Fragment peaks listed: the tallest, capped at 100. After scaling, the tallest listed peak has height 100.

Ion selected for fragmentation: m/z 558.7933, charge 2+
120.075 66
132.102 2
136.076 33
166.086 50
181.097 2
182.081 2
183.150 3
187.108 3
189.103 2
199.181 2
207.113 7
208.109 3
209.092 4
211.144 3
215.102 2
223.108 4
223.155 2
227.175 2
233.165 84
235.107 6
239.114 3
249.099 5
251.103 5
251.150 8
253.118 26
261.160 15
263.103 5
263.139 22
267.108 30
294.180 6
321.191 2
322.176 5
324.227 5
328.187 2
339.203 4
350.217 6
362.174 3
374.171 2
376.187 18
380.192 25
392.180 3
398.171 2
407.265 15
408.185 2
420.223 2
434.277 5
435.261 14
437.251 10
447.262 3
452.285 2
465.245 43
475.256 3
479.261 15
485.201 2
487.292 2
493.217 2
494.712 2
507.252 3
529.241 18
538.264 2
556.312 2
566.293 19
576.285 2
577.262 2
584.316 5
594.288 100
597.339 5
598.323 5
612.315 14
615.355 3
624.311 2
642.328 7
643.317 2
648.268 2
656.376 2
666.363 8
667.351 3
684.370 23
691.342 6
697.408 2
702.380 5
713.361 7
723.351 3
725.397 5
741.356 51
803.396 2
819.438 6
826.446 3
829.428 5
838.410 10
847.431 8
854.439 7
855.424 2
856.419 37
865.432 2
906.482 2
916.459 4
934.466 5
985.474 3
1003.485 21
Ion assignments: y1 = 166.09 | a2 = 233.17 | b2 = 261.16 | y2 = 263.14 | DVL internal = 328.19 | VLH internal = 350.22 | y3-H2O = 374.17 | b3 = 376.19 | LHE internal = 380.19 | y3 = 392.18 | a4 = 447.26 | DVLH internal = 465.25 | b4 = 475.26 | VLHE internal = 479.26 | y4 = 529.24 | y5-H2O = 624.31 | y5 = 642.33 | b6 = 725.40 | a7 = 826.45 | y7-H2O = 838.41 | b7 = 854.44 | y7 = 856.42 | y8-H2O = 985.47 | y8 = 1003.49
Leading candidate: LFDVLHEPF (99%)
Elemental formula: C55H77N11O14
Precursor mass error: +6.2 ppm
Backbone bonds with an ion: 8 of 8
Organism: Homo sapiens
Order taken from the database: none

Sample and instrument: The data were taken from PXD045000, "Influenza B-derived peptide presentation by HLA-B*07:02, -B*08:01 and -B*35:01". The sample was prepared from Homo sapiens. Sample conditions: strain: C1R.B*35:01; material: B-lymphoblastoid cells; genotype: transfected with HLA-B*35:01; treatment: uninfected; extract: HLA class I peptides immunopurified with W6/32 antibody; fraction: pool 8. Protease treatment was omitted before the peptides were measured. Instrument for these spectra: Q Exactive.